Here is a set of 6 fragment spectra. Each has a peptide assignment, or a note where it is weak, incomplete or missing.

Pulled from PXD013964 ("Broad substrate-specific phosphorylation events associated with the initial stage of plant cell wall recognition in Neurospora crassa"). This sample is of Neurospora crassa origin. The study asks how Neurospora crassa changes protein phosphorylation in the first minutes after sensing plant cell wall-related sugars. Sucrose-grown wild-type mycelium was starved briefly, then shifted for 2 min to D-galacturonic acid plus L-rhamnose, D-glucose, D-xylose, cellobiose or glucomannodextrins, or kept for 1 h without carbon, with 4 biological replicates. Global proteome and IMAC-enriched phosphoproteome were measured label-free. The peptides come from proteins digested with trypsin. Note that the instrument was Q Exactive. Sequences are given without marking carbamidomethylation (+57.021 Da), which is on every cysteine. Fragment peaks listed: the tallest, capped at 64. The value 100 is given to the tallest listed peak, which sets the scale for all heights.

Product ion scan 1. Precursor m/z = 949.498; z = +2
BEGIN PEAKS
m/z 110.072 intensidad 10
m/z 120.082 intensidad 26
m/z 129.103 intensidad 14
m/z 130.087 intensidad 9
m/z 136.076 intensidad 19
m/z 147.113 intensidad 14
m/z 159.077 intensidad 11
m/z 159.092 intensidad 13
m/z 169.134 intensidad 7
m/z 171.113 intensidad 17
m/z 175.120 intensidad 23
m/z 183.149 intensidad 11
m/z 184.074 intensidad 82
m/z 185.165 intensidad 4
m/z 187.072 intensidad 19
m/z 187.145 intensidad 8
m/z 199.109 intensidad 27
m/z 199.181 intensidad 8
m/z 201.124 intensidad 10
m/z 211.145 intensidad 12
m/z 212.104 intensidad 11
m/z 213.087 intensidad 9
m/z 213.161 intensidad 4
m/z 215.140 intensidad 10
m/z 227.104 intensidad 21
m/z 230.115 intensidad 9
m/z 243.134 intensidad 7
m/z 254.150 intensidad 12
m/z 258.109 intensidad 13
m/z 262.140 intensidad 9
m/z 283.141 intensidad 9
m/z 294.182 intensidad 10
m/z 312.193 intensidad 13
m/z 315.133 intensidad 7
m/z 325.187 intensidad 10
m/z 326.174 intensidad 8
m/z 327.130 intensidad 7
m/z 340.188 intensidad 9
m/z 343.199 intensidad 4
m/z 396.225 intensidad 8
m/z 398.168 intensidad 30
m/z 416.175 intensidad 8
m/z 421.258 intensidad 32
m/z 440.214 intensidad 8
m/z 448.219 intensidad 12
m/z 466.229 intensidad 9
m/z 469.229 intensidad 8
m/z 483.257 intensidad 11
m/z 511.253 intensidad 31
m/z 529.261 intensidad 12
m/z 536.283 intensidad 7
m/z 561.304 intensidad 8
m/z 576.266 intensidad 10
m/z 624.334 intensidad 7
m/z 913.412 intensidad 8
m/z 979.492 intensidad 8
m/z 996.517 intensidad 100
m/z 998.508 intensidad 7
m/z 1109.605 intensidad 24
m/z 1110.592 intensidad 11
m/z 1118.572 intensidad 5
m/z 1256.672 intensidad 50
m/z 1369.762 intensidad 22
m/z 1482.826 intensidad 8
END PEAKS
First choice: DAAGTLIFIPSYLDFVR
Reliability: high, 90%
Other candidates: none in contention
Molecular formula: C90H136N20O25
Share of listed intensity explained: 54%
Bond coverage: 11 of 16
Peak annotations: 120.082 is F immonium | 136.076 is Y immonium | 159.077 is a2 | 175.120 is y1 | 183.149 is internal IP-28 | 187.072 is b2 | 187.145 is internal TL-28 | 211.145 is internal IP | 215.140 is internal TL | 230.115 is a3 | 258.109 is b3 | 315.133 is b4 | 343.199 is internal AGTL | 398.168 is b5-18 | 416.175 is b5 | 421.258 is y3 | 511.253 is b6-18 | 529.261 is b6 | 536.283 is y4 | 576.266 is internal PSYLD | 624.334 is b7-18 | 979.492 is y8-17 | 996.517 is y8 | 1109.605 is y9 | 1256.672 is y10 | 1369.762 is y11 | 1482.826 is y12

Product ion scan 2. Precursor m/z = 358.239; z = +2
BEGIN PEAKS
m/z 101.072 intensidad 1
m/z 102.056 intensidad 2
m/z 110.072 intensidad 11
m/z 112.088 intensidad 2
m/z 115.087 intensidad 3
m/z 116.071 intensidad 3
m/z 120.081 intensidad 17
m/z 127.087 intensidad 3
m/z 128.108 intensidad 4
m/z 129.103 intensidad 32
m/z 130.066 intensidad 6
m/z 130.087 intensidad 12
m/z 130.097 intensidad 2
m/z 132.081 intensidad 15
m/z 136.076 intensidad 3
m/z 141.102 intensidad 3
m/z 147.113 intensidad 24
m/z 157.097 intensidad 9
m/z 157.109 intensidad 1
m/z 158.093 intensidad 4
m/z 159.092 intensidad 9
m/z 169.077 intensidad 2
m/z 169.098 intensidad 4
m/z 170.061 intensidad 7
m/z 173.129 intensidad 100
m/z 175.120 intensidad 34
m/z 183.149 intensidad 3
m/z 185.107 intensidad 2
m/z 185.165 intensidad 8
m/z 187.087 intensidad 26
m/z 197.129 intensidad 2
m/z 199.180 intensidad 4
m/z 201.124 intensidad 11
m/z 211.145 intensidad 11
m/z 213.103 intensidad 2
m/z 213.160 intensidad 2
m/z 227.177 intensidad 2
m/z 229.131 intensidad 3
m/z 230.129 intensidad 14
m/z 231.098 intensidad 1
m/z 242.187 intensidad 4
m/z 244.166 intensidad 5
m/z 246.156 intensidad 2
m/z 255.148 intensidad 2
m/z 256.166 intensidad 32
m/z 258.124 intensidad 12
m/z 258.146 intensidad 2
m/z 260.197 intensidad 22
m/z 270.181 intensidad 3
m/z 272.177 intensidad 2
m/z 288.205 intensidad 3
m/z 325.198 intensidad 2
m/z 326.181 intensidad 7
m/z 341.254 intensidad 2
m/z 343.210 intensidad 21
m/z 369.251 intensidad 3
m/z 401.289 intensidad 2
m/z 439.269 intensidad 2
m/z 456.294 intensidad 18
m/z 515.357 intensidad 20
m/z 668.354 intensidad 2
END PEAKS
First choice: SLGVVIK
Reliability: high, 90%
Other candidates: none in contention
Molecular formula: C33H62N8O9
Share of listed intensity explained: 47%
Bond coverage: 4 of 6
Peak annotations: 129.103 is y1-18 | 130.087 is y1-17 | 147.113 is y1 | 173.129 is a2 | 201.124 is b2 | 242.187 is y2-18 | 256.166 is internal GVV | 258.146 is b3 | 260.197 is y2 | 270.181 is internal LGV | 341.254 is y3-18 | 369.251 is internal LGVV | 515.357 is y5

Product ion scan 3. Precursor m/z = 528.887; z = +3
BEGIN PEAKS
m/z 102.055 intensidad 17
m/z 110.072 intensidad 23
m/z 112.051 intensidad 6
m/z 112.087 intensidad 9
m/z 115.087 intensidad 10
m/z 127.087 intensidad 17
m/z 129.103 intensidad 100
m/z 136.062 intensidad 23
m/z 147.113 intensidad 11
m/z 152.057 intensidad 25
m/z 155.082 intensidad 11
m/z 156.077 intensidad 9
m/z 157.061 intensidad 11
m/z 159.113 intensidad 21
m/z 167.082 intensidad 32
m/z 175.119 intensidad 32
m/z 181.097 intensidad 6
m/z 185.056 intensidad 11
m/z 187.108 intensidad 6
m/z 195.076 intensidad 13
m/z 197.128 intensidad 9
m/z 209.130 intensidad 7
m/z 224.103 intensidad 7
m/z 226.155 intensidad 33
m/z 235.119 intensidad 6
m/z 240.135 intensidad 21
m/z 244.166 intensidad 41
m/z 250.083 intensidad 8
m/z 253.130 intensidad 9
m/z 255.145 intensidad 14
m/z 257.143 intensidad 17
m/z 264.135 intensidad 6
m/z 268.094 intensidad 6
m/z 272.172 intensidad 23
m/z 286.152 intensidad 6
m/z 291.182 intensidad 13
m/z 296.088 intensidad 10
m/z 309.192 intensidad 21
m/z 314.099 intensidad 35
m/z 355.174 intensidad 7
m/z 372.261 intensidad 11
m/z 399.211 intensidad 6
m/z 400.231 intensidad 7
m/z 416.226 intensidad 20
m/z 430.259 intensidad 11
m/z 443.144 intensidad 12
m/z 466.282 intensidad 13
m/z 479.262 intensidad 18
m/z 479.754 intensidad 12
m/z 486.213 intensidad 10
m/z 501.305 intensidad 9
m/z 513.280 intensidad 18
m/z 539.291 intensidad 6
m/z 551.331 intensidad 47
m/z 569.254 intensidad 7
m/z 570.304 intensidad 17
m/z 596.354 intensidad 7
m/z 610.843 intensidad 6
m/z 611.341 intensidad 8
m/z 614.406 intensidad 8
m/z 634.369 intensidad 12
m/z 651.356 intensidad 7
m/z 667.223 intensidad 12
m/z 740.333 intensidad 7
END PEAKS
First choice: RES(ph)MTAGSDGPGSPR
Reliability: high, 85%
Other candidates: RESMT(ph)AGSDGPGSPR - very low, 10%; RESMTAGS(ph)DGPGSPR - very low, 5%
Molecular formula: C58H98N21O27PS
Share of listed intensity explained: 21%
Bond coverage: 6 of 14
Peak annotations under the best match: 102.055 is E immonium | 112.087 is R-17 immonium | 175.119 is y1 | 255.145 is y2-17 | 257.143 is y5^2 | 272.172 is y2 | 286.152 is b2 | 355.174 is b3-98 | 416.226 is y4 | 486.213 is b4-98 | 513.280 is y5 | 570.304 is y6 | 667.223 is b5-18

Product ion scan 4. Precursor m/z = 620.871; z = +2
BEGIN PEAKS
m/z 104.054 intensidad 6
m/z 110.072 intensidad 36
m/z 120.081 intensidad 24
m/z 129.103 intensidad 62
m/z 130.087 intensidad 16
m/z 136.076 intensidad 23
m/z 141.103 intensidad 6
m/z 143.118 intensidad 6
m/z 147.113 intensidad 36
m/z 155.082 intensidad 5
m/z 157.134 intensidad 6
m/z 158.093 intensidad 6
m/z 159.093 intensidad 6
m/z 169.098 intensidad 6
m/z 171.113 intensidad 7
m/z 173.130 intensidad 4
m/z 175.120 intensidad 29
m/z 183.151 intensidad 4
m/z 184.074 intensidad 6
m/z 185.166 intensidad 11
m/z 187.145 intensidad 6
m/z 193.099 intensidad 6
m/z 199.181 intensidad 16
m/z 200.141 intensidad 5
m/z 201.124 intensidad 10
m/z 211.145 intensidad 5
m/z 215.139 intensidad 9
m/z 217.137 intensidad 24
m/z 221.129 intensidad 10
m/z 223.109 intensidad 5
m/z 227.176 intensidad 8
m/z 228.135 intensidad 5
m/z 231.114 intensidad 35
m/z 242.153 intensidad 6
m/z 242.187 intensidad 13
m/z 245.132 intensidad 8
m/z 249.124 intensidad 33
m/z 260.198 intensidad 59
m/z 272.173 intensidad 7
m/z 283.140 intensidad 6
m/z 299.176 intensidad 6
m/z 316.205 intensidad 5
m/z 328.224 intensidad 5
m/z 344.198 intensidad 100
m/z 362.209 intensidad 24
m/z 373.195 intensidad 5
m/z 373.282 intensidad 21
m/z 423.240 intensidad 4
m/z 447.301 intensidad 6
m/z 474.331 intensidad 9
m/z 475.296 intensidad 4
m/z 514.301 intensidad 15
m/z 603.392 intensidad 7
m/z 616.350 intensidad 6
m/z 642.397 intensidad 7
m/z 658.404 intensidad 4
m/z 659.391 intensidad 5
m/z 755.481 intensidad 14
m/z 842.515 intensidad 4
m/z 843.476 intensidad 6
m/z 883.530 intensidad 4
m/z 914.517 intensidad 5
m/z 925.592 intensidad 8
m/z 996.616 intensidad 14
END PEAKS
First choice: MLAGILKPIER
Reliability: high, 90%
Other candidates: none in contention
Molecular formula: C56H101N15O14S
Share of listed intensity explained: 16%
Bond coverage: 7 of 10
Peak annotations: 104.054 is M immonium | 158.093 is y1-17 | 175.120 is y1 | 217.137 is a2 | 245.132 is b2 | 373.195 is b4 | 514.301 is y4 | 642.397 is y5 | 755.481 is y6 | 925.592 is y8 | 996.616 is y9

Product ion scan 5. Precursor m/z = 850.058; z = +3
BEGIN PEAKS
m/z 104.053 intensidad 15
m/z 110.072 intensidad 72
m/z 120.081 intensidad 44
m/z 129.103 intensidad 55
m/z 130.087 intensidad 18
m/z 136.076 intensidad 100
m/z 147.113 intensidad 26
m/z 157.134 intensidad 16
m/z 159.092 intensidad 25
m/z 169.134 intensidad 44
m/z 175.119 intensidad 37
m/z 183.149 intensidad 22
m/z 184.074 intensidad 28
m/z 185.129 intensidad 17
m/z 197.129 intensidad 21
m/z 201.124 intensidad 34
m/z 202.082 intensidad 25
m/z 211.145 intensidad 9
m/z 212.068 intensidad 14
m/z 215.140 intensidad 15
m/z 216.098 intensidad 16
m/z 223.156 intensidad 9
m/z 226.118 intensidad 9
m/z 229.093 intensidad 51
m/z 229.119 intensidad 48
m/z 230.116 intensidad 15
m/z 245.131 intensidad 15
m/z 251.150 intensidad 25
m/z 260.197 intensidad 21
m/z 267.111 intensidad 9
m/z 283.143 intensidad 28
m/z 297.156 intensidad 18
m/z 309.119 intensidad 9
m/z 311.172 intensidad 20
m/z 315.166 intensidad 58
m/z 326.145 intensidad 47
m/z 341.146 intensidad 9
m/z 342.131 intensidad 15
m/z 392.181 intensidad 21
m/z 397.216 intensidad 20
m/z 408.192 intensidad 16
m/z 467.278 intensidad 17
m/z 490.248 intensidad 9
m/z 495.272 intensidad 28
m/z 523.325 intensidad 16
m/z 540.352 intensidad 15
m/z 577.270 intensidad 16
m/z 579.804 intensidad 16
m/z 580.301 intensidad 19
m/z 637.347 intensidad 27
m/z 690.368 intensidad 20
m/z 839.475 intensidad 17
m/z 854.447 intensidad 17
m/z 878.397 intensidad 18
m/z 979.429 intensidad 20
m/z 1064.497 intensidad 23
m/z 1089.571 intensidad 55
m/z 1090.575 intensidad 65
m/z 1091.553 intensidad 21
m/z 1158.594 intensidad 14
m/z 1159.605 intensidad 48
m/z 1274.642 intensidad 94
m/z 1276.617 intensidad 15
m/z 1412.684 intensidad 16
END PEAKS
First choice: NSLLTSTNYTNMTQCESIDDLK
Reliability: high, 90%
Other candidates: none in contention
Molecular formula: C104H170N28O42S2
Share of listed intensity explained: 24%
Bond coverage: 7 of 21
Peak annotations: 104.053 is M immonium | 129.103 is y1-18 | 130.087 is y1-17 | 136.076 is Y immonium | 147.113 is y1 | 184.074 is b2-18 | 202.082 is b2 | 260.197 is y2 | 297.156 is b3-18 | 315.166 is b3 | 490.248 is y4 | 690.368 is y6 | 979.429 is y8

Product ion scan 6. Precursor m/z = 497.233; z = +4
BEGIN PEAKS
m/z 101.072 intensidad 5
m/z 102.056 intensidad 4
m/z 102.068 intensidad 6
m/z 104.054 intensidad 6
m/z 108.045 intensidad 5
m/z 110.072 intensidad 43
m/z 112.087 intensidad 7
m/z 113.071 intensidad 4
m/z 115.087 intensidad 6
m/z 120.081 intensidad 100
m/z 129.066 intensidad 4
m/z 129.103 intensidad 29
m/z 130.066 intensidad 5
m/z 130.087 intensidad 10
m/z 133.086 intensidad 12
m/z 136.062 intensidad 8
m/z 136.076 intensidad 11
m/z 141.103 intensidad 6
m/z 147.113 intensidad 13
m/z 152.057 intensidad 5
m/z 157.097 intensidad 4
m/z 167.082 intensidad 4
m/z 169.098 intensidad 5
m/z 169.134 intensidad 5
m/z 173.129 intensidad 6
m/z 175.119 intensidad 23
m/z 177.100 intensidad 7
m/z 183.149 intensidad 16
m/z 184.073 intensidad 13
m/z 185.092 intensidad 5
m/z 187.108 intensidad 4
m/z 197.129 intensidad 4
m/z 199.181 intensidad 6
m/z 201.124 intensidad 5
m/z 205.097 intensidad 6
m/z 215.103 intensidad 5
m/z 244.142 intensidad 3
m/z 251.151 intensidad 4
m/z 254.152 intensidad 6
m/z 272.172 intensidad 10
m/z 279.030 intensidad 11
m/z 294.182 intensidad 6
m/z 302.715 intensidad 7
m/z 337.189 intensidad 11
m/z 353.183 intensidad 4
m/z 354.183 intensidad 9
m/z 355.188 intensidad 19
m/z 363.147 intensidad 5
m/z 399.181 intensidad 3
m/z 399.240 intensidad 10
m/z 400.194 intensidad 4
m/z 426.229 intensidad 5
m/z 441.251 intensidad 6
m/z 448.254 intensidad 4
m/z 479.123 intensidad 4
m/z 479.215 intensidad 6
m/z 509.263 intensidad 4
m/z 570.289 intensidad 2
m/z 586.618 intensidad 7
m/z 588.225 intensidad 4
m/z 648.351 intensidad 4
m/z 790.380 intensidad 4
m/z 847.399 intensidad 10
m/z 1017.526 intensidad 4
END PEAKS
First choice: RSSSSSS(ph)PIPSSWHLYK
Reliability: low, 45%
Other candidates: RSSSSS(ph)SPIPSSWHLYK - very low, 5%
Peak annotations under the best match: 110.072 is H immonium | 112.087 is R-17 immonium | 129.103 is y1-18 | 130.087 is y1-17 | 136.076 is Y immonium | 147.113 is y1 | 244.142 is b2 | 400.194 is b4-18 | 509.263 is y8^2 | 1017.526 is y8